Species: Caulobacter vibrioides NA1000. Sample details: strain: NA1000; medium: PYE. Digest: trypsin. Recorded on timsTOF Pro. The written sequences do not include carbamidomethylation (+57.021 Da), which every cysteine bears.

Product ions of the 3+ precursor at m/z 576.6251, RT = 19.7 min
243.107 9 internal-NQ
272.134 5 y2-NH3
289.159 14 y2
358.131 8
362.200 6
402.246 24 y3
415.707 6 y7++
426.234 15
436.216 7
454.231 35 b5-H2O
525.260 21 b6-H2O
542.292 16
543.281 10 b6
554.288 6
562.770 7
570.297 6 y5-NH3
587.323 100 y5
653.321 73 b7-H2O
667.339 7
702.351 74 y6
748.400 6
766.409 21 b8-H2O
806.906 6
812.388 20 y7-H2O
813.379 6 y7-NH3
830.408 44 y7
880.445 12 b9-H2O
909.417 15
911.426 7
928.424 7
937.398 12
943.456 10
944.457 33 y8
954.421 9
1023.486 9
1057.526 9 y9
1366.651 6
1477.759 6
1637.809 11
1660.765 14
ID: VDGTVAQINQDGQLNR
Confidence: 99%
PTMs: none
Elemental formula: C70H118N24O27
Calculated mass: 1726.8598 Da
Error: -3.7 ppm
Source protein: TonB-dependent outer membrane receptor ChvT (chvT, A0A0H3CCA6)
Organism: Caulobacter vibrioides
Precursor neutral mass: 1726.853 Da
Termini: one end was not made by the enzyme
Residues the ladder does not order: V1-A6, G12-Q13, N15-R16